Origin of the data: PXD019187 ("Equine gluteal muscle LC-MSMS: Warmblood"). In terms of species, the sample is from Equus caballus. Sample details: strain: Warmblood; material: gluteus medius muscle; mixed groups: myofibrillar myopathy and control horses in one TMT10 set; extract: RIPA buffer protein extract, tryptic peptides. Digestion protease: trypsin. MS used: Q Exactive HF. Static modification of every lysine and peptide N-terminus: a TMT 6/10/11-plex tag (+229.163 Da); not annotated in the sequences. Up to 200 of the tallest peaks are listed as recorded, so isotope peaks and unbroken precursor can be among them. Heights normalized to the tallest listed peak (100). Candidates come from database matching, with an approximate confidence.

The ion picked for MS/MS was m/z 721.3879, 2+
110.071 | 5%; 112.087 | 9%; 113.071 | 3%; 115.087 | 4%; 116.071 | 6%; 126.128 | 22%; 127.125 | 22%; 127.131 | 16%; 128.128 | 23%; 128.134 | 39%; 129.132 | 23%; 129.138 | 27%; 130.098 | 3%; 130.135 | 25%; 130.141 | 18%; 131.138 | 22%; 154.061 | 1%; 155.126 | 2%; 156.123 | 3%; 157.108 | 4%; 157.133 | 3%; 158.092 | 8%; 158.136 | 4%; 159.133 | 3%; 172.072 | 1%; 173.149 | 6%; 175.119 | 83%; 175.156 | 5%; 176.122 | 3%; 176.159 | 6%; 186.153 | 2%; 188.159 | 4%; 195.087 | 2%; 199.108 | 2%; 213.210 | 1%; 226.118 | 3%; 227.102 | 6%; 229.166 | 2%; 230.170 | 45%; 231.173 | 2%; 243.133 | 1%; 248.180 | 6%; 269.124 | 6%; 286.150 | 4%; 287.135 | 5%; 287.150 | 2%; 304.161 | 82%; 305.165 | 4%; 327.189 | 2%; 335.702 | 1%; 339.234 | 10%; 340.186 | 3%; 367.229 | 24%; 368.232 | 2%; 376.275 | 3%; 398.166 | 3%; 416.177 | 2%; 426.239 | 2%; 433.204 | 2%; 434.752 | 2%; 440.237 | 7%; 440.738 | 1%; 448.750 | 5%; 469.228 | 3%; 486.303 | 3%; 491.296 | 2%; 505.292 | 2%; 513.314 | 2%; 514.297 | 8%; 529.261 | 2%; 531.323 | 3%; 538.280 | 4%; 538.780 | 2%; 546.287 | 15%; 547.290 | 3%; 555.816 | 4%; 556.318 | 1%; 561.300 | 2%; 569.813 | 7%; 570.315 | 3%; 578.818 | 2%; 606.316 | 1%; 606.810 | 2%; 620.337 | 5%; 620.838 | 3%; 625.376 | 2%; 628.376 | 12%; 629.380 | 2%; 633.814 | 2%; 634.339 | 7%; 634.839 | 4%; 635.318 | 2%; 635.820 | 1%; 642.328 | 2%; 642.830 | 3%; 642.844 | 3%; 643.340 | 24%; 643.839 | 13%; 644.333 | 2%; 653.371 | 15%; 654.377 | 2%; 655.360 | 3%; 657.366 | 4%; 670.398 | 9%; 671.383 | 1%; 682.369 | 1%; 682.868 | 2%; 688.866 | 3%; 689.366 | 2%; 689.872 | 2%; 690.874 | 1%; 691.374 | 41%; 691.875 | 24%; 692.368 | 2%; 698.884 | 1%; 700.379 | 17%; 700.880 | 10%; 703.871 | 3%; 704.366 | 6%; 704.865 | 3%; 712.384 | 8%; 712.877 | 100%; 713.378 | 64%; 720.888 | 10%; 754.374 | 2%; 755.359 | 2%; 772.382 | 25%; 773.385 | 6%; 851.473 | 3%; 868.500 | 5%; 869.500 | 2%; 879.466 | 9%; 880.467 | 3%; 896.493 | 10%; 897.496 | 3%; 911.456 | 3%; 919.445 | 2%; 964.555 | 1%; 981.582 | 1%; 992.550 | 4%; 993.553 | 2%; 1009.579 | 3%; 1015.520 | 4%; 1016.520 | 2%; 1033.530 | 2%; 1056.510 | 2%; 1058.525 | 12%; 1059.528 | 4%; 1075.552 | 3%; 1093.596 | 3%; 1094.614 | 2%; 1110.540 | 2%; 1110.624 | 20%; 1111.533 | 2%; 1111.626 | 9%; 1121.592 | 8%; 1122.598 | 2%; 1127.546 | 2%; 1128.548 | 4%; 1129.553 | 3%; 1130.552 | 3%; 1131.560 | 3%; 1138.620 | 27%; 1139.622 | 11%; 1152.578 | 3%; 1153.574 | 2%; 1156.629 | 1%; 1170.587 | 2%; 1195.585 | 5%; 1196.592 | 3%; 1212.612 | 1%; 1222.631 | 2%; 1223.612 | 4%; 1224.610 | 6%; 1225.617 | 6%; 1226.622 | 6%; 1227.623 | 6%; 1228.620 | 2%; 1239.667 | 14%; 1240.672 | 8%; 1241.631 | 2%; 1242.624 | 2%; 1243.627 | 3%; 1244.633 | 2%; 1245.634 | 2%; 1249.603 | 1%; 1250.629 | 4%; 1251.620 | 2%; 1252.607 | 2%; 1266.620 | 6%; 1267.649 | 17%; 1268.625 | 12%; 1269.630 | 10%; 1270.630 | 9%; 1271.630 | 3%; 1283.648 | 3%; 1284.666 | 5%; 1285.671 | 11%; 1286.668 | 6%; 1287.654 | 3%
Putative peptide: HFRPELEER - 99%
Precursor mass error: -4.4 ppm
Intensity explained: 65%
Cleavages seen: 7 of 8
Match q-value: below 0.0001
Taxon: Equus caballus
Measured neutral mass: 1440.761 Da
Order not fixed by the main ion series: P4-E5
Identified fragments:
  175.119 y1
  304.161 y2
  433.204 y3
  546.287 y4
  772.382 y6
  1075.552 y8
  538.280 y8^2
  367.229 b1
  514.297 b2
  670.398 b3
  896.493 b5
  448.750 b5^2
  1009.579 b6
  505.292 b6^2
  1138.620 b7
  569.813 b7^2
  634.339 b8^2
  157.108 y1-18
  158.092 y1-17
  286.150 y2-18
  287.135 y2-17
  416.177 y3-17
  529.261 y4-17
  754.374 y6-18
  755.359 y6-17
  911.456 y7-17
  1058.525 y8-17
  653.371 b3-17
  879.466 b5-17
  440.237 b5-17^2
  992.550 b6-17
  1121.592 b7-17
  561.300 b7-17^2
  1250.629 b8-17
  339.234 a1
  486.303 a2
  868.500 a5
  981.582 a6
  1110.624 a7
  712.384 parent-18^2
  712.877 parent-17^2
  199.108 int PE-28
  227.102 int PE
  243.133 int EL
  340.186 int PEL
  469.228 int PELE
  110.071 imm. H
  112.087 imm. R-17
  230.170 cleaved tag
  126.128 tag reporter
  127.125 tag reporter
  127.131 tag reporter
  128.128 tag reporter
  128.134 tag reporter
  129.132 tag reporter
  129.138 tag reporter
  130.135 tag reporter
  130.141 tag reporter
  131.138 tag reporter
  176.122 y1 iso1
  231.173 cleaved tag iso1
  305.165 y2 iso1
  368.232 b1 iso1
  440.738 b5-17^2 iso1
  538.780 y8^2 iso1
  547.290 y4 iso1
  570.315 b7^2 iso1
  634.839 b8^2 iso1
  654.377 b3-17 iso1
  713.378 parent-17^2 iso1
  773.385 y6 iso1
  869.500 a5 iso1
  880.467 b5-17 iso1
  897.496 b5 iso1
  993.553 b6-17 iso1
  1059.528 y8-17 iso1
  1111.626 a7 iso1
  1122.598 b7-17 iso1
  1139.622 b7 iso1